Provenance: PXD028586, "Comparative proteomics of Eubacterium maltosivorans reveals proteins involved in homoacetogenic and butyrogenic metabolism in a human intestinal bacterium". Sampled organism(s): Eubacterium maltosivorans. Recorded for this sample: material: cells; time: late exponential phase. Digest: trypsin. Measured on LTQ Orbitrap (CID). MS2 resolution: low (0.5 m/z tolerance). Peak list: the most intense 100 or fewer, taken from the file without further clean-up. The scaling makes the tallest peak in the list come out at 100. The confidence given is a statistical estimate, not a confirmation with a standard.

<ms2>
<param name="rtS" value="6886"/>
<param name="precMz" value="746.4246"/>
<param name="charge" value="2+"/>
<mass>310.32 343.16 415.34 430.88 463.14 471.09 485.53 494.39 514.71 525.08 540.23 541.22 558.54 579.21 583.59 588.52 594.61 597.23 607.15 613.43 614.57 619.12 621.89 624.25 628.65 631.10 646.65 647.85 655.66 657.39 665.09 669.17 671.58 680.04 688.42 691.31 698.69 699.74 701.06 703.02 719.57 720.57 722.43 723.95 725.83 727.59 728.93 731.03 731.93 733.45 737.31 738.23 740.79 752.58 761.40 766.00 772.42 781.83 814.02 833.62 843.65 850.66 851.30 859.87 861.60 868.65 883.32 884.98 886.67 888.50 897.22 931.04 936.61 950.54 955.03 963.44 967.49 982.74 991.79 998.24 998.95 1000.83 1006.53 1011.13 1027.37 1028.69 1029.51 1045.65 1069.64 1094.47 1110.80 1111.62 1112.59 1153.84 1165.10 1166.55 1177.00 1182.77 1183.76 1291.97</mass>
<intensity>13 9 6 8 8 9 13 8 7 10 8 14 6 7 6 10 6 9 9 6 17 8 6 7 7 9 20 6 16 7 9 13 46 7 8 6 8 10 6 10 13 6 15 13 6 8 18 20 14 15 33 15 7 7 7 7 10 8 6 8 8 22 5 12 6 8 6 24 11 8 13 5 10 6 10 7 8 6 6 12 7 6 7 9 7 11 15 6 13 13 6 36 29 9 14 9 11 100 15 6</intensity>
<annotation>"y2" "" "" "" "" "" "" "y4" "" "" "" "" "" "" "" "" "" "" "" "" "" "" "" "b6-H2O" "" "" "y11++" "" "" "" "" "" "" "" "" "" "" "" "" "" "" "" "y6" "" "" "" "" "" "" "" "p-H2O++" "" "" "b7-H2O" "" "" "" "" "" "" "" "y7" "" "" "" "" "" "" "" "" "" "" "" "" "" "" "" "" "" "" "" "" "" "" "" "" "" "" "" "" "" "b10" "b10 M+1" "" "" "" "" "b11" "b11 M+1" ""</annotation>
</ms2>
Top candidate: LSVNEVKDILAKY (almost certain, 99%)
Elemental formula: C68H114N16O21
Protein: NADH-quinone oxidoreductase subunit NuoE (CPZ25_017155, A0A4P9CE48)
Precursor neutral mass: 1490.835 Da